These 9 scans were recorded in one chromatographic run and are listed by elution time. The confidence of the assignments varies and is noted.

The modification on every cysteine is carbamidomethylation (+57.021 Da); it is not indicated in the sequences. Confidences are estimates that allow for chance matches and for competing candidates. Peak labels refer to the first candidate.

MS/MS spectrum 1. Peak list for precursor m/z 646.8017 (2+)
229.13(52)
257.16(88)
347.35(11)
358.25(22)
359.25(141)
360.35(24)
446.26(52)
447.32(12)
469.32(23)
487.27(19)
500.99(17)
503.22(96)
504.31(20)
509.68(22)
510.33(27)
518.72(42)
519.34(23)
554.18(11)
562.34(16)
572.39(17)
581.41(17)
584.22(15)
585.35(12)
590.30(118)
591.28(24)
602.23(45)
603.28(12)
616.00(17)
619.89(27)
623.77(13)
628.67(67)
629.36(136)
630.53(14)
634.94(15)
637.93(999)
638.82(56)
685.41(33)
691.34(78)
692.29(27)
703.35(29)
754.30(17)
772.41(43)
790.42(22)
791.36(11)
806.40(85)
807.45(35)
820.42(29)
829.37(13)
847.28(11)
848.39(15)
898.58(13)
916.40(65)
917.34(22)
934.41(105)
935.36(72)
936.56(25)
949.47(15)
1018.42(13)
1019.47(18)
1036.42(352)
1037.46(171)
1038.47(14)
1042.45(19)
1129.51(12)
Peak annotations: 229.13 a2, 257.16 b2, 358.25 b3, 359.25 y3, 360.35 y3 isotope, 446.26 y4, 447.32 y4 isotope, 469.32 b4-H2O, 503.22 y5, 504.31 y5 isotope, 518.72 y10^2, 590.30 y6, 591.28 y6 isotope, 602.23 b5, 603.28 b5 isotope, 637.93 precursor-H2O^2, 685.41 b6-H2O, 691.34 y7, 692.29 y7 isotope, 703.35 b6, 772.41 b7-H2O, 790.42 b7, 791.36 b7 isotope, 806.40 y8, 807.45 y8 isotope, 916.40 b9-H2O, 934.41 b9, 1036.42 y10, 1037.46 y10 isotope
Top candidate: LE[+14.0157]TEDTSGSPSR
Conf.: 90%
Lower-ranked matches: -
Elemental formula: C51H85N15O24; Neutral mass: 1291.589 Da

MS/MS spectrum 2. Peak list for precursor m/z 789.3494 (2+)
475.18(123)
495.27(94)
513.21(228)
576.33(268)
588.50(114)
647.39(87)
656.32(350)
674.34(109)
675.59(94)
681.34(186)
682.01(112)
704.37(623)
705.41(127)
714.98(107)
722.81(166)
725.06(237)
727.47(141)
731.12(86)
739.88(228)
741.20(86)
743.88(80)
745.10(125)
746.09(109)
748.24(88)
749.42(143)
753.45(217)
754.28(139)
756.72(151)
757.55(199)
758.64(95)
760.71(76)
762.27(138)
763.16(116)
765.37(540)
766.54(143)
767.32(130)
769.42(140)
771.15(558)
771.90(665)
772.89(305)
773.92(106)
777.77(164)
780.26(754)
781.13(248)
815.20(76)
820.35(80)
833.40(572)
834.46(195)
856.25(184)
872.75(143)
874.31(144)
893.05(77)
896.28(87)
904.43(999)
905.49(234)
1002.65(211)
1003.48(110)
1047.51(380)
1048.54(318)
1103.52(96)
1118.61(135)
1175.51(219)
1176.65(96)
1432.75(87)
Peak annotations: 475.18 y5, 513.21 b6-H2O, 576.33 y6, 588.50 y13^2, 647.39 y7, 656.32 b7-H2O, 674.34 b7, 681.34 y15^2, 704.37 y8, 705.41 y8 isotope, 725.06 y16^2, 780.26 precursor-H2O^2, 833.40 y9, 834.46 y9 isotope, 856.25 b9-H2O, 874.31 b9, 904.43 y10, 905.49 y10 isotope, 1047.51 y11, 1048.54 y11 isotope, 1103.52 b12, 1118.61 y12, 1175.51 y13, 1176.65 y13 isotope
Top candidate: ESGEGAE[+14.0157]AEGATAEGAK
Conf.: 90%
Lower-ranked matches: -
Elemental formula: C62H100N18O30; Neutral mass: 1576.684 Da

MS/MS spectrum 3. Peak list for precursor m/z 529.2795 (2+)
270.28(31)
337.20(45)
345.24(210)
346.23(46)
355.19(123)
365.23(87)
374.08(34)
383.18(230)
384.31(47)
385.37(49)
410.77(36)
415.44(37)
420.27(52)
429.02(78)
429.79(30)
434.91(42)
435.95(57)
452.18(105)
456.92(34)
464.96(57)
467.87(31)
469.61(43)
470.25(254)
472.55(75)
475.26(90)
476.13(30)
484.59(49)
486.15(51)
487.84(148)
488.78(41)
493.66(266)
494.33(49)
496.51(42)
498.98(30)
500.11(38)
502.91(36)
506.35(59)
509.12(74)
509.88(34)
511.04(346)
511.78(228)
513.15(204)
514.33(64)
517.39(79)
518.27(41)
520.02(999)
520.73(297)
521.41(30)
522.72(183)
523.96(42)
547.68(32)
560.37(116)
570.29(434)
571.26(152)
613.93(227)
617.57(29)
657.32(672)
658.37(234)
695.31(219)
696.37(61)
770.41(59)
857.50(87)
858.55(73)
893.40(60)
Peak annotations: 345.24 y3, 383.18 b4-H2O, 470.25 b5-H2O, 513.15 y5, 514.33 y5 isotope, 520.02 precursor-H2O^2, 570.29 y6, 571.26 y6 isotope, 657.32 y7, 658.37 y7 isotope, 695.31 b8-H2O, 770.41 y8, 857.50 y9, 893.40 b10-H2O
Top candidate: Q[+0.9840]ASISGPAPTK
Conf.: 99%
Lower-ranked matches: -
Elemental formula: C45H76N12O17; Neutral mass: 1056.544 Da

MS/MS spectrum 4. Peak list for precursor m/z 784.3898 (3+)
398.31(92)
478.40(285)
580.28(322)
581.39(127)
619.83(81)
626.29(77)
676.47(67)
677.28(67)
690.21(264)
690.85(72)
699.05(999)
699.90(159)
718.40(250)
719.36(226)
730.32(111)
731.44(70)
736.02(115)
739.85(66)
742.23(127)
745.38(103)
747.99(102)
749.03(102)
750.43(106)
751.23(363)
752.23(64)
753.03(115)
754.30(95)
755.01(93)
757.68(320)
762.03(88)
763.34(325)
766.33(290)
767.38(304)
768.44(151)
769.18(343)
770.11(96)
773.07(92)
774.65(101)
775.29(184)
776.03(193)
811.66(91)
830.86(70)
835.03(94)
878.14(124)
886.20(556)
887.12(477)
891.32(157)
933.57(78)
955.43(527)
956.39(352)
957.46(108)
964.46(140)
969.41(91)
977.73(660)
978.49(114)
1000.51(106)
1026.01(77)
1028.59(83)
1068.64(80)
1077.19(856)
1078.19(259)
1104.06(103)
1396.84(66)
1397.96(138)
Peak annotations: 398.31 y4, 478.40 y9^2, 580.28 b5, 581.39 b5 isotope, 676.47 y14^2, 699.05 b14^2, 730.32 y7, 811.66 b16^2, 830.86 b17-H2O^2, 886.20 y18^2, 955.43 y9, 956.39 y9 isotope, 964.46 y19^2, 977.73 b19^2, 1000.51 b9, 1026.01 b20^2, 1028.59 y20^2, 1077.19 y21^2, 1396.84 b14
Top candidate: TPPQRPPPQ[+0.9840]GGPGQPQGM[+15.9949]QPPGK
Conf.: 45%
Lower-ranked matches: TPPQRPPPQGGPGQ[+0.9840]PQGM[+15.9949]QPPGK, probability 35%; TPPQ[+0.9840]RPPPQGGPGQPQGM[+15.9949]QPPGK, probability 5%
Positional isomers that this scan does not fully resolve.
Neutral mass: 2350.148 Da

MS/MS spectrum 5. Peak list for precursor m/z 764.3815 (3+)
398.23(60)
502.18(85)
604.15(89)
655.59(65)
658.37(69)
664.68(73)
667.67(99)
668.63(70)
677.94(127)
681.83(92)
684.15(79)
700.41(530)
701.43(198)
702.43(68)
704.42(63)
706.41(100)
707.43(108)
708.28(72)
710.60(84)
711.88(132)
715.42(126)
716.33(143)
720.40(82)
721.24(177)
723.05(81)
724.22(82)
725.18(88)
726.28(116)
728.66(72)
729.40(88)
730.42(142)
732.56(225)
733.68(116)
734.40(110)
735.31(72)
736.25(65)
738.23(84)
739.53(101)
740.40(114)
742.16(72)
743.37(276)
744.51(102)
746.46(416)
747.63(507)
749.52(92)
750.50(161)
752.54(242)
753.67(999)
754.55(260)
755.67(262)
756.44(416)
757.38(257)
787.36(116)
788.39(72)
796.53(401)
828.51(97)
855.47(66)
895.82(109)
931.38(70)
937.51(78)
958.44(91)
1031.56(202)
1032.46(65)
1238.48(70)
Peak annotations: 502.18 y4, 604.15 b12^2, 677.94 y12^2, 700.41 y6, 701.43 y6 isotope, 732.56 b14^2, 734.40 b7-NH3, 787.36 b15-H2O^2, 796.53 b15^2, 828.51 y7, 895.82 b17^2, 937.51 b9, 1031.56 y19^2
Top candidate: TKPQQPAGEPATQEQPTPE[+14.0157]SR
Conf.: 35%
Lower-ranked matches: other, probability 65%
Neutral mass: 2290.123 Da

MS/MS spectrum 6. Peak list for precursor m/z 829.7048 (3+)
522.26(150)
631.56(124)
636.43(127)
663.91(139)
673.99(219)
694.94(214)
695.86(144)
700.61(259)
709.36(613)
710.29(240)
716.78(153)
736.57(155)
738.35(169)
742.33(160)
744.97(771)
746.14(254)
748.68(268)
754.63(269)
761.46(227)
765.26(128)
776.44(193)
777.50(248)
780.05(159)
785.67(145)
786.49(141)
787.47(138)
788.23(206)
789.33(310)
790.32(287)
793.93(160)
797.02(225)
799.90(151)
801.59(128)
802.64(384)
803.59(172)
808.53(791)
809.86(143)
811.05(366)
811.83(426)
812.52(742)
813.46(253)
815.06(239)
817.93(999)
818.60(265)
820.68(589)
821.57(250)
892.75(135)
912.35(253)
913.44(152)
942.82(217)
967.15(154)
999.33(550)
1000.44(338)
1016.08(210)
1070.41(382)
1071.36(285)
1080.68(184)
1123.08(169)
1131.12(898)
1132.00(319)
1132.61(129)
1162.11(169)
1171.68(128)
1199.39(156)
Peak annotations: none
Top candidate: no reliable match
Neutral mass: 2486.093 Da

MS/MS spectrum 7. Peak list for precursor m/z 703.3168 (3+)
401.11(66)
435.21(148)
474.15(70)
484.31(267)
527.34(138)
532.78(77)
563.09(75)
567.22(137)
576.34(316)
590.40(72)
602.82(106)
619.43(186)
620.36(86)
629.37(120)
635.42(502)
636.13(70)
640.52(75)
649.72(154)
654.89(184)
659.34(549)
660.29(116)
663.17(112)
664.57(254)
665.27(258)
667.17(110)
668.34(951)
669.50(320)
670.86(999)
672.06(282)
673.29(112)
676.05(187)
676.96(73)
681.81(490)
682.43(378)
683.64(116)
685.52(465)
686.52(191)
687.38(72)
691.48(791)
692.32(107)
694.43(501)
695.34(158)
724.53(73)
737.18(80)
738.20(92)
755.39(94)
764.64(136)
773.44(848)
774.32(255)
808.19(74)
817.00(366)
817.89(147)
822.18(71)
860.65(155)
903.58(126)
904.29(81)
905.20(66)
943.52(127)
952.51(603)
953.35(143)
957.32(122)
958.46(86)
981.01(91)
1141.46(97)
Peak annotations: 563.09 b6, 567.22 y4-H2O or y10-H2O^2, 576.34 y10^2, 635.42 y18^3, 663.17 b14^2, 668.34 y12^2, 670.86 precursor-H3PO4^3, 676.05 y13-H3PO4^2, 724.53 y14-H3PO4^2, 755.39 b8-H2O, 773.44 b8 or y14^2, 817.00 y15^2, 860.65 y16^2, 903.58 b18^2 or y18-H3PO4^2, 904.29 y17^2, 952.51 y18^2, 957.32 b10, 958.46 b10 isotope, 981.01 y19^2, 1141.46 b12
Top candidate: M[+15.9949]GPSSSPIPSPSPSPTDS[+79.9663]KR
Conf.: 40%
Lower-ranked matches: M[+15.9949]GPSSSPIPSPSPS[+79.9663]PTDSKR, probability 40%; M[+15.9949]GPSSSPIPSPSPSPT[+79.9663]DSKR, probability 5%; M[+15.9949]GPSSSPIPSPS[+79.9663]PSPTDSKR, probability 5%
Positional isomers that this scan does not fully resolve.
Neutral mass: 2106.929 Da

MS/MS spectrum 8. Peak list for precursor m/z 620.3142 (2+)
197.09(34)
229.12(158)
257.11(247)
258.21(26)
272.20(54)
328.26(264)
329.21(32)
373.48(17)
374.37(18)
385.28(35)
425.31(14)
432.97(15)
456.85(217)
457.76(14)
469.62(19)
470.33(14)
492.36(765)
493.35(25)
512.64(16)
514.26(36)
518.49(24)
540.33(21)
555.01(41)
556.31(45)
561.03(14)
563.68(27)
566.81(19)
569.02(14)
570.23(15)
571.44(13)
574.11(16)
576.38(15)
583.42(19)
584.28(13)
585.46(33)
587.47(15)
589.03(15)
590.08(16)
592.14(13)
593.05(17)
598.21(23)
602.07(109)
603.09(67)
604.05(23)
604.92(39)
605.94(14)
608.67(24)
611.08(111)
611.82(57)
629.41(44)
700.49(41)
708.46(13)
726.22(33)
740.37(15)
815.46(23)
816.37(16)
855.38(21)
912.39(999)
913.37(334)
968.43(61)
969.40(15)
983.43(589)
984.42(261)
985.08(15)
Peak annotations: 229.12 a2, 257.11 b2, 272.20 y2, 328.26 b3, 385.28 y3, 456.85 y8^2, 492.36 y9^2, 514.26 y4, 540.33 b5, 563.68 y10^2, 629.41 y5, 700.49 y6, 726.22 b7, 815.46 y7, 855.38 b8, 912.39 y8, 913.37 y8 isotope, 968.43 b9, 969.40 b9 isotope, 983.43 y9, 984.42 y9 isotope
Top candidate: LE[+14.0157]APDADELPR
Conf.: 90%
Lower-ranked matches: -
Elemental formula: C53H86N14O20; Neutral mass: 1238.614 Da

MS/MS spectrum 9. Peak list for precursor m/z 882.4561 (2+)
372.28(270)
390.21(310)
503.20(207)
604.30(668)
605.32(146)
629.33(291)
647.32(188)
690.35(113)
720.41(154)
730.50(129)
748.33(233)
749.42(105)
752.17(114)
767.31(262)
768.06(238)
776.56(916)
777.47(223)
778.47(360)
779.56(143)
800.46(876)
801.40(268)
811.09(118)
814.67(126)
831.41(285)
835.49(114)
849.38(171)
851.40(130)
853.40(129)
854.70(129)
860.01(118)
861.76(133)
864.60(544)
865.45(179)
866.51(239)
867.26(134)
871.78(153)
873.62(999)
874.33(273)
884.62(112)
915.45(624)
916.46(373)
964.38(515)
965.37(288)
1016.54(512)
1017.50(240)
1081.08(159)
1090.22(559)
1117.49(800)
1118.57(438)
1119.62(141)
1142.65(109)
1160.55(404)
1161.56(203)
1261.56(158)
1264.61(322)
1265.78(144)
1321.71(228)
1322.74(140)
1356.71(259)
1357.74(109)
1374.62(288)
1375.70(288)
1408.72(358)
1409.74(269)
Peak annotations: 390.21 y3, 503.20 y4, 604.30 y5, 605.32 y5 isotope, 629.33 b6-H2O, 647.32 b6, 720.41 a7, 748.33 b7, 749.42 b7 isotope, 776.56 y14^2, 800.46 y7, 801.40 y7 isotope, 831.41 b8-H2O, 849.38 b8, 873.62 precursor-H2O^2, 915.45 y8, 916.46 y8 isotope, 964.38 b9, 965.37 b9 isotope, 1016.54 y9, 1017.50 y9 isotope, 1117.49 y10, 1118.57 y10 isotope, 1160.55 b11, 1161.56 b11 isotope, 1261.56 b12, 1264.61 y11, 1265.78 y11 isotope, 1321.71 y12, 1322.74 y12 isotope, 1356.71 b13-H2O, 1357.74 b13-H2O isotope, 1374.62 b13, 1375.70 b13 isotope, 1408.72 y13, 1409.74 y13 isotope
Top candidate: LVE[+14.0157]SGFTTDPVTIENK
Conf.: 90%
Lower-ranked matches: -
Elemental formula: C78H126N18O28; Neutral mass: 1762.898 Da

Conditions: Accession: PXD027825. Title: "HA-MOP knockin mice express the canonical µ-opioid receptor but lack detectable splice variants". In terms of species, the sample is from Mus musculus. Experimental condition: material: brain HA immunoprecipitate, HA-MOP gel band; genotype: HA-MOP knock-in (HA-tagged Oprm1); treatment: etonitazene; dose: 30 µg/kg i.p; time: 30 min; extract: anti-HA immunoprecipitation, in-gel tryptic digest. Peptides were generated by digestion with trypsin. Instrument: LTQ Orbitrap Velos (fragmentation by CID). Expect fragment mass errors of up to 0.5 m/z.